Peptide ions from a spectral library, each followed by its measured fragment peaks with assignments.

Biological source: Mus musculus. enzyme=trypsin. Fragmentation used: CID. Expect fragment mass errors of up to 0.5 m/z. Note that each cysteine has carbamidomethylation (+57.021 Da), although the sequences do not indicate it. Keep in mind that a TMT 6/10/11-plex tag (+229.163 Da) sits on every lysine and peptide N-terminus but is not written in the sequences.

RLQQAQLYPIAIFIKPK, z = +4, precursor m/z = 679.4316
343.18	4.0
376.18	4.7 "y1"
415.75	4.5
456.27	3.7 "y2-17"
472.23	4.8
473.19	28.4 "y2"
474.19	7.8 "y2 13C"
477.91	21.0 "b6^2"
478.90	3.5
495.90	3.9
523.27	4.3
534.49	34.6 "b7^2"
545.97	26.3 "y5^2"
569.27	3.5
580.32	4.9
593.87	5.1
601.76	7.0
602.67	18.7 "y6^2"
614.15	4.6
615.93	56.7 "b8^2"
616.83	13.8
618.10	4.5
638.35	21.9 "y7^2"
652.08	7.3
653.48	3.9
654.11	4.8
658.32	5.1
659.22	5.2
662.24	5.6
664.16	14.7 "b9^2"
665.06	6.7
666.89	5.2
670.92	6.4
672.88	5.5
675.16	4.0
694.60	5.1 "y8^2"
697.80	5.4
713.65	4.6
721.57	9.2
735.52	4.6
737.36	3.5
743.32	100.0 "y9^2"
748.40	31.1 "b15^3"
749.25	4.0
756.70	22.9 "b11^2"
758.86	3.7
776.92	3.8
783.49	5.2
787.82	8.2
791.34	3.8
806.22	9.6
812.55	4.0 "y3-18"
813.28	9.0 "b12^2"
813.97	3.7
824.98	14.6 "y10^2"
830.81	24.9 "y3"
853.40	9.3
854.34	25.8
885.25	7.5
886.79	10.0 "b13^2"
904.39	4.0
1067.50	3.5
1230.47	3.4
1231.51	4.8
Certainty: 0.99